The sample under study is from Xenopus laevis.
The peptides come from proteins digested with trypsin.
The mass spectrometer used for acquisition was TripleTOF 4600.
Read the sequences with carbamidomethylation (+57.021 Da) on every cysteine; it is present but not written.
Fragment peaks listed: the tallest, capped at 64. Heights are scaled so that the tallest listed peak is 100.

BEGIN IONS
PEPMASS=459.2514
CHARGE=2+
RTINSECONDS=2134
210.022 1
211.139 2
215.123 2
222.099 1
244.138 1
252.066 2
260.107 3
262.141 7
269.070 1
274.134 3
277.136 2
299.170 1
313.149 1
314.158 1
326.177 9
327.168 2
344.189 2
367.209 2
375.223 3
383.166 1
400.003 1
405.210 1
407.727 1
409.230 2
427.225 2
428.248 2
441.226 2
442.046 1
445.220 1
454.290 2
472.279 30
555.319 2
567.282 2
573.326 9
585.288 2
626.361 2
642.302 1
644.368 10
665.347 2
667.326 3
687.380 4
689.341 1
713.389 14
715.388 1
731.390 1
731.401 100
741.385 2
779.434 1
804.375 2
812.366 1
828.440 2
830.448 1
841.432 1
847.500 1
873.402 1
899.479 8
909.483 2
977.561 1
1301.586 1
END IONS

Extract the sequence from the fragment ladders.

Given a precursor m/z of 459.2514 and a charge of 2+, the neutral mass equals 916.488 Da.

From a start of water plus a proton (19.018), the y ions read from the C-terminal end:
y2 262.141: +243.123 = a gap (could be D + K, or R + S, in either order)
y3 375.223: +113.082 = L/I
y4 472.279: +97.056 = P
y5 573.326: +101.047 = T
y6 644.368: +71.042 = A
y7 731.390: +87.022 = S
y8 830.448: +99.058 = V
Intact peptide (MH+) less the final y ion: 87.05 = S

These singly charged ions give only part of the sequence: SVSATPL{243.123}. Leu and Ile weigh the same, so both are written L.

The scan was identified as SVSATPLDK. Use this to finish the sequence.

DK weighs 243.122, for the gap of 243.123.
Whole peptide: calculated 916.487 Da, measured 916.488.

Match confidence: 99%
Peak annotations: [(262.141, "y2"), (375.223, "y3"), (472.279, "y4"), (573.326, "y5"), (644.368, "y6"), (731.390, "y7"), (830.448, "y8"), (555.319, "y5-H2O"), (626.361, "y6-H2O"), (713.389, "y7-H2O"), (327.168, "b4-H2O")]